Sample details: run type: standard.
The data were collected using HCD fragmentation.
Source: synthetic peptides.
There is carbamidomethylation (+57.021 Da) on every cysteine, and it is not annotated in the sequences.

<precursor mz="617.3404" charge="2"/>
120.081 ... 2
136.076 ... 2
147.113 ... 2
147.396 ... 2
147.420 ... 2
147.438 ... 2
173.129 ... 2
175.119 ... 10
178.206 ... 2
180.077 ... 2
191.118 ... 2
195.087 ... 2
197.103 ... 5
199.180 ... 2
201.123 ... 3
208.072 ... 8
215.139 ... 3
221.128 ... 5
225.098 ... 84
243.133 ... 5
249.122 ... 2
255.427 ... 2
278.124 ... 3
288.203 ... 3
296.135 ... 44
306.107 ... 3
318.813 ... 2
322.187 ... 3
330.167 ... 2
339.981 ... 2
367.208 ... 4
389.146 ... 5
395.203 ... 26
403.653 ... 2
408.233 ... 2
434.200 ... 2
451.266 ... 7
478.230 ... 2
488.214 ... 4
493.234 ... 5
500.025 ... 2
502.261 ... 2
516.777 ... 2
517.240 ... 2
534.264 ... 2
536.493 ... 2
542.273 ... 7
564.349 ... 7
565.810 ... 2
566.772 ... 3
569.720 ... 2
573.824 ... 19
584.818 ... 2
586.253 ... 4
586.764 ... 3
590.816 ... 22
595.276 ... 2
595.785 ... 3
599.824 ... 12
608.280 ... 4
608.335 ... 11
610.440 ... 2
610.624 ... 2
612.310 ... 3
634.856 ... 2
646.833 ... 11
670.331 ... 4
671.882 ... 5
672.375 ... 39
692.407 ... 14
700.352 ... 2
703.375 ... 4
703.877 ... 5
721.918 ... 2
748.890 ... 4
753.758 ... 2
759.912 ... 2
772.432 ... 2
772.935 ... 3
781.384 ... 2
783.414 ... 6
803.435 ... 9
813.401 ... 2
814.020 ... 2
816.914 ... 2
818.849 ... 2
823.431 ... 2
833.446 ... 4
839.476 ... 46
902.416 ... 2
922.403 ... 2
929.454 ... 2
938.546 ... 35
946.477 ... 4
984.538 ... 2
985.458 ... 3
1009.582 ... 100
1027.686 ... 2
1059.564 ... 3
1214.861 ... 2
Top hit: SHAVFQIYLR
Probability: 99%
Modifications: none | Elemental formula: C58H88N16O14 | Calculated mass: 1232.6666 Da | Precursor error: -0.3 ppm | Neutral mass: 1232.666 Da | Order not shown by the fragments: none
Peak annotations: {"Imm-F": 120.081, "Imm-Y": 136.076, "y1": 175.119, "a2": 197.103, "b2": 225.098, "b3-18": 278.124, "y2": 288.203, "b3": 296.135, "a4": 367.208, "b4": 395.203, "y3": 451.266, "b5": 542.273, "y4": 564.349, "y9^2": 573.824, "prec-18^2": 608.335, "b6": 670.331, "y5": 692.407, "b7": 783.414, "y6": 839.476, "b8-17": 929.454, "y7": 938.546, "b8": 946.477, "y8": 1009.582, "b9": 1059.564}